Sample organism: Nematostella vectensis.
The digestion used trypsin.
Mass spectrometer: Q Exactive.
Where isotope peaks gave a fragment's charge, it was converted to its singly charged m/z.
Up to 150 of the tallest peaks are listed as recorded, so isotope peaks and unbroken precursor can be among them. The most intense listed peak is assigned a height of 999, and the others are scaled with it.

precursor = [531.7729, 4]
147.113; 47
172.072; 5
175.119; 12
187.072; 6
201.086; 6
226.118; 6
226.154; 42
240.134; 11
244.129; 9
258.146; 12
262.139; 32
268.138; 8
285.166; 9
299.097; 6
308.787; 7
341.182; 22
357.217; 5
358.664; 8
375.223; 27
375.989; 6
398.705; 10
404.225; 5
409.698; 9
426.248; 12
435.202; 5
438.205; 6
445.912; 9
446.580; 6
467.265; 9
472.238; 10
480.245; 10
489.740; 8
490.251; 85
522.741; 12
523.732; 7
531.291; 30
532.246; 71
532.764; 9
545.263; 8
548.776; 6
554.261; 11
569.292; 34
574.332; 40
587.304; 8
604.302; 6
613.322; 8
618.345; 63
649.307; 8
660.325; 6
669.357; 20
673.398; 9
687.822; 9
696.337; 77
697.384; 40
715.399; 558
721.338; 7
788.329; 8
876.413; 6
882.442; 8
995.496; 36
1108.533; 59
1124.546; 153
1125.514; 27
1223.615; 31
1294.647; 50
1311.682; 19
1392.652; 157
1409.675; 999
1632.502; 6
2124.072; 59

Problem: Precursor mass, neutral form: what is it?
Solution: The m/z less the proton mass (1.00728), all multiplied by 4, is 2123.062 Da.

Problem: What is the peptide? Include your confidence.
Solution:
- QRPREEQAEVADPKDLDK [99%]

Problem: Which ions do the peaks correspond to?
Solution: 147.113 y1; 187.072 int(AD); 201.086 int(AE); 226.154 int(PK); 244.129 y2-H2O; 262.139 y2; 268.138 b2-NH3; 285.166 b2; 341.182 int(DPK); 357.217 y3-H2O; 375.223 y3; 398.705 b6++; 472.238 y4-H2O; 489.740 b8-NH3++; 490.251 y4; 554.261 b9-NH3++; 569.292 int(PKDLD); 618.345 y5; 696.337 b12-H2O++; 697.384 y6-H2O; 715.399 y6; 995.496 b8; 1124.546 b9; 1223.615 b10; 1294.647 b11; 1392.652 b12-NH3; 1409.675 b12; 2124.072 p

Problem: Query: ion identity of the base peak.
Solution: The ion b12 accounts for m/z 1409.675: the first 12 residues (QRPREEQAEVAD), charge 1+.

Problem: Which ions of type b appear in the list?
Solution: b2, b6, b8, b9, b10, b11 and b12.